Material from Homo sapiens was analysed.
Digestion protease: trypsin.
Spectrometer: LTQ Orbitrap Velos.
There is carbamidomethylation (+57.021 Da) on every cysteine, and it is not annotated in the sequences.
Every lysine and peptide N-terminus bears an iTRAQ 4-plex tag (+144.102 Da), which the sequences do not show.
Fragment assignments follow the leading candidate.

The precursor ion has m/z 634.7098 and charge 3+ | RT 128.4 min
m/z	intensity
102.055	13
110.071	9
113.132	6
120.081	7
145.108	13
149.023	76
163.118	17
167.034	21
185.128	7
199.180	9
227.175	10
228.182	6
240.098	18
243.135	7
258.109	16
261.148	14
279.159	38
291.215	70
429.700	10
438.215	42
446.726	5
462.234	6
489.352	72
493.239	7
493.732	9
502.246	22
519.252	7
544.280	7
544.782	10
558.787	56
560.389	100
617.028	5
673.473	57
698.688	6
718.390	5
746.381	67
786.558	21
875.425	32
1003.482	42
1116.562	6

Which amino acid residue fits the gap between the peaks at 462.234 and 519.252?
It works out to 57.018, which fits glycine (G) (residue mass 57.021).

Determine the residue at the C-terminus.
K, lysine.

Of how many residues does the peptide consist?
15 residues.

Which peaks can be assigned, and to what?
  102.055 E immonium
  145.108 cleaved tag
  185.128 int. LA
  199.180 int. LL-CO
  227.175 int. LL
  240.098 int. EQ-H2O
  243.135 int. LE
  258.109 int. EQ
  291.215 y1
  462.234 b3
  489.352 y3
  519.252 b4
  560.389 y4
  673.473 y5
  718.390 a6
  746.381 b6
  786.558 y6
  875.425 b7
  1003.482 b8
  1116.562 b9

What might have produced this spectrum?
- ETSGNLEQLLLAVVK | high

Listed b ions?
b3, b4, b6, b7, b8 and b9.

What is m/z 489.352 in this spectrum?
At m/z 489.352 the ion is y3, which denotes the last 3 residues (VVK), charge 1+.